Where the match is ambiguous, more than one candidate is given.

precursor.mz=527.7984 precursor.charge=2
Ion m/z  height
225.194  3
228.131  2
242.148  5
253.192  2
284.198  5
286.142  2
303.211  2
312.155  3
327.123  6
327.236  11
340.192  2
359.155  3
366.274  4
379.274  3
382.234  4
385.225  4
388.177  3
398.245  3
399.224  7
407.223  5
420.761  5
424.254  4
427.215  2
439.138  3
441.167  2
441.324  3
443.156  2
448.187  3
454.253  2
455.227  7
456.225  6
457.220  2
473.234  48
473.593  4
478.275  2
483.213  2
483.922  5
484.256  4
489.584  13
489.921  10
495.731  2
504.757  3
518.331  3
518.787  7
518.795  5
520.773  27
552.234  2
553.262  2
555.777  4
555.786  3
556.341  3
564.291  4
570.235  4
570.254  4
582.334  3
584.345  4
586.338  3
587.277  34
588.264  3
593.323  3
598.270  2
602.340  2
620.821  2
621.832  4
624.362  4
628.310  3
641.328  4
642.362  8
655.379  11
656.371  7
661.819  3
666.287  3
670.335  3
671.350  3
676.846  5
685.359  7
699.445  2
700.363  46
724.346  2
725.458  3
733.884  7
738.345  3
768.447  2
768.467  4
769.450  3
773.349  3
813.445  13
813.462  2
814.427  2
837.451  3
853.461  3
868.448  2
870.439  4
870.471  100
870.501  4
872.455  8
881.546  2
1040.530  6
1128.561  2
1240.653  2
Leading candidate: AIGLINPNDK
Certainty: 99%
Modified residues: none; Molecular formula: C46H79N13O15; Monoisotopic mass: 1053.5819 Da; Precursor error: +0.4 ppm; Matched intensity: 43%; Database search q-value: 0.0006; Taxon: Candidatus Lokiarchaeum
What each peak is: 242.148 b3, 284.198 IGL internal, 359.155 y3-NH3, 407.223 y7^2, 455.227 y4-H2O, 473.234 y4, 518.795 precursor-H2O^2, 570.254 y5-NH3, 587.277 y5, 700.363 y6, 813.445 y7, 870.471 y8

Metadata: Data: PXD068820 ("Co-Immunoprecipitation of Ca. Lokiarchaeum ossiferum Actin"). Sample species: Candidatus Lokiarchaeum ossiferum. Sample details: material: formaldehyde-crosslinked cell lysate; treatment: anti-Lokiactin antibody pull-down; extract: immunoprecipitation, on-bead digest. Cleavage enzyme: trypsin. The experiment used timsTOF HT as its mass spectrometer.